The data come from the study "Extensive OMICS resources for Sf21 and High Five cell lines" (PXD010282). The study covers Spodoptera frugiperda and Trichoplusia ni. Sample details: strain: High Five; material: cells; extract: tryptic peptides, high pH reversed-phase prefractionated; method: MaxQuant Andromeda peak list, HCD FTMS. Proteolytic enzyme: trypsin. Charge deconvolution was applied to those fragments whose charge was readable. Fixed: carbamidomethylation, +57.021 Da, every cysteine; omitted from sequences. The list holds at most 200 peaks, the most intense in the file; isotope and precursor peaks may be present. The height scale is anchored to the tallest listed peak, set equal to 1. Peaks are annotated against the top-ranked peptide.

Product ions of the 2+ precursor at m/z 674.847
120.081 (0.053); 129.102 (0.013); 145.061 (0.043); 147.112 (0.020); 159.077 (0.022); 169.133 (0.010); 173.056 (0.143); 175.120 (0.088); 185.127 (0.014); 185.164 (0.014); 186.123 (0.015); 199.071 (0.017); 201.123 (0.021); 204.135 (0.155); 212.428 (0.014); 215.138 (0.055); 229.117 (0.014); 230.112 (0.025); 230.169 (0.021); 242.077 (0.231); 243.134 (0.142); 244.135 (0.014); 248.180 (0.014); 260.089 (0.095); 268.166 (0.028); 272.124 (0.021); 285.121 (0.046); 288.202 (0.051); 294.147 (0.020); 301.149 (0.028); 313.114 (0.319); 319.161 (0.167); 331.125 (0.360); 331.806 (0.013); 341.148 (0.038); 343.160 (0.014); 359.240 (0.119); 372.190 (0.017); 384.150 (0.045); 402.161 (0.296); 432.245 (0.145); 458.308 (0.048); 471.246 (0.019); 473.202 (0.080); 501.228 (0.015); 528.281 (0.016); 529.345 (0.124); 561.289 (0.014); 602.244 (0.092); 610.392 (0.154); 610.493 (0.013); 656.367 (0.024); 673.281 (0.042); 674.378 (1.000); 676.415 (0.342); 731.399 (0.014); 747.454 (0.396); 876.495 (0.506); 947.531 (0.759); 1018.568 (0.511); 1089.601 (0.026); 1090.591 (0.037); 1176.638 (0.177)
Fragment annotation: 175.120: y1 +R | 288.202: y2 +L | 359.240: y3 +A | 458.308: y4 +V | 529.345: y5 +A | 747.454: y7 +AF | 876.495: y8 +E | 947.531: y9 +A | 1018.568: y10 +A | 1089.601: y11 +A | 1176.638: y12 +S | 173.056: b1 +[Carbamyl]-E | 260.089: b2 +S | 331.125: b3 +A | 402.161: b4 +A | 473.202: b5 +A | 602.244: b6 +E | 242.077: b2-18 | 313.114: b3-18 | 384.150: b4-18 | 145.061: a1 | 159.077: int SA | 185.127: int AL | 230.112: int SAA | 272.124: int AAE | 301.149: int SAAA | 343.160: int AAAE | 120.081: immonium F
Leading candidate: [Carbamyl]-ESAAAEAFAVALR (very likely)
Explained intensity: 63%; Bonds covered: 11 of 12; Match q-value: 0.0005; Precursor neutral mass: 1347.679 Da